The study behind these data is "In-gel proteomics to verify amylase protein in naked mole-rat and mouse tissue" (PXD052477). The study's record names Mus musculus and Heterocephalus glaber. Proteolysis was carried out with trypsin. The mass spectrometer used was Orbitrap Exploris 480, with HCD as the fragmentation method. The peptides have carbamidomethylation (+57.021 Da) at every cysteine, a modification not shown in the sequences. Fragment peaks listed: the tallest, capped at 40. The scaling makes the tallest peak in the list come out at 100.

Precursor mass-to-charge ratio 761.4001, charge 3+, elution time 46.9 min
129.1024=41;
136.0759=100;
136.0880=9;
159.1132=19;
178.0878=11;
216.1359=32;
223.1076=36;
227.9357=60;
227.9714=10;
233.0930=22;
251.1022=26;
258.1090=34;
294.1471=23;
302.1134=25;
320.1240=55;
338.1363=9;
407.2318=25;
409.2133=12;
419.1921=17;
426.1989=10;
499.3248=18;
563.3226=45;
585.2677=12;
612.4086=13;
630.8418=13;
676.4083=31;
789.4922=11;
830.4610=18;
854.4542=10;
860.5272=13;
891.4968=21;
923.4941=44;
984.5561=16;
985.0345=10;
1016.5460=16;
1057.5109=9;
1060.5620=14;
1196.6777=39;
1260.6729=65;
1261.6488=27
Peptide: YSSVGEAISKPDGMAIIGVLM[Oxidation]K (very strong)
Modified residues: oxidation on M21
Chemical formula: C100H168N24O32S2
Theoretical neutral mass: 2281.1698 Da
Error: +3.8 ppm
Backbone bonds with an ion: 11 of 21
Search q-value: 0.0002
Source protein: Carbonic anhydrase (Ca1, A0AAX6ST34)
Position in protein: 143-164
Protein's organism: Heterocephalus glaber
Precursor neutral mass: 2281.178 Da
Stretches of unproven order: Y1-S2, G5-E6, A7-K10, P11-M14, G18-V19, M21-K22
Peak assignments: Y immonium 136.0759; y12 1260.6729; b3-H2O 320.1240; y5 563.3226; y18^2 923.4941; y1-H2O 129.1024; y12-CH4SO 1196.6777; a2 223.1076; int GEA 258.1090; int SK 216.1359; y6 676.4083; b2 251.1022; y3 407.2318; y2 294.1471; b2-H2O 233.0930; y18-CH4SO^2 891.4968; y16^2 830.4610; y5-CH4SO 499.3248; b4-H2O 419.1921; y20^2 1016.5460; y6-CH4SO 612.4086; y12^2 630.8418; y8 860.5272; int PDGMAI 585.2677; y7 789.4922; b3 338.1363